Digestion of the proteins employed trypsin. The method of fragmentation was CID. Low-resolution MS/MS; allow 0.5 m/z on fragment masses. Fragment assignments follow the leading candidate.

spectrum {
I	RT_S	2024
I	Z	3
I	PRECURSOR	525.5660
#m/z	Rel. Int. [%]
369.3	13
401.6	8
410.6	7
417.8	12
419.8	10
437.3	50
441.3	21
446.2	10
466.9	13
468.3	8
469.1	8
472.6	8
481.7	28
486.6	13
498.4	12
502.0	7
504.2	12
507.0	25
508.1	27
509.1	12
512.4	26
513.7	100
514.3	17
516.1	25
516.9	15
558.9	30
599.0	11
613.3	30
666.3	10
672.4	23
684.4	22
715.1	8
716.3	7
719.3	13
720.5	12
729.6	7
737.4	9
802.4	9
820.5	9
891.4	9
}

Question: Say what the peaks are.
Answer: 437.3 is b9-H2O²⁺, 558.9 is b12-H2O²⁺, 613.3 is y5, 481.7 is b10²⁺, 512.4 is y4, 684.4 is y6, 441.3 is y3, 719.3 is b7, 446.2 is b9²⁺, 666.3 is y6-H2O, 737.4 is y7-H2O, 820.5 is b8, 891.4 is b9, 715.1 is b14²⁺, 401.6 is b8-H2O²⁺, 410.6 is b8²⁺

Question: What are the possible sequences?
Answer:
1. VNM[Oxidation]GDDATAATAFM[Oxidation]K [0.99]